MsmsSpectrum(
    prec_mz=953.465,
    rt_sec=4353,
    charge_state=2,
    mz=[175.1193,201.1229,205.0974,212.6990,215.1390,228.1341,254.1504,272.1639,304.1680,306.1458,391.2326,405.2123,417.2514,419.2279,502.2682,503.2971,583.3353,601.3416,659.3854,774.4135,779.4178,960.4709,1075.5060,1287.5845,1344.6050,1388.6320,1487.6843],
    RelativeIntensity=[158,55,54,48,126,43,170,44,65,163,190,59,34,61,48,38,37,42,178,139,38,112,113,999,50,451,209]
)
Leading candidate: LTGFVTPDDADDGVNLTR
Match probability: 99%
Elemental formula: C81H128N22O31; Cleavages seen: 11 of 17; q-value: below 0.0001; Order not shown by the fragments: L1-T2, P7-D8, A10-D11, G13-V14, N15-T17
Marked peaks: 175.1193 [y1], 503.2971 [y4], 659.3854 [y6], 774.4135 [y7], 960.4709 [y9], 1075.5060 [y10], 1287.5845 [y12], 1388.6320 [y13], 1487.6843 [y14], 215.1390 [b2], 272.1639 [b3], 419.2279 [b4], 254.1504 [b3-18], 601.3416 [b6-18], 391.2326 [a4], 201.1229 [VT internal], 205.0974 [GF internal], 228.1341 [NL internal], 304.1680 [GFV internal], 306.1458 [TGF internal], 405.2123 [TGFV internal]

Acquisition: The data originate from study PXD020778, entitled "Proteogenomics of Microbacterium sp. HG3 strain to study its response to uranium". Taxon: Microbacterium sp. Sample conditions: strain: HG3. Digest: trypsin. Instrument used: Q Exactive HF.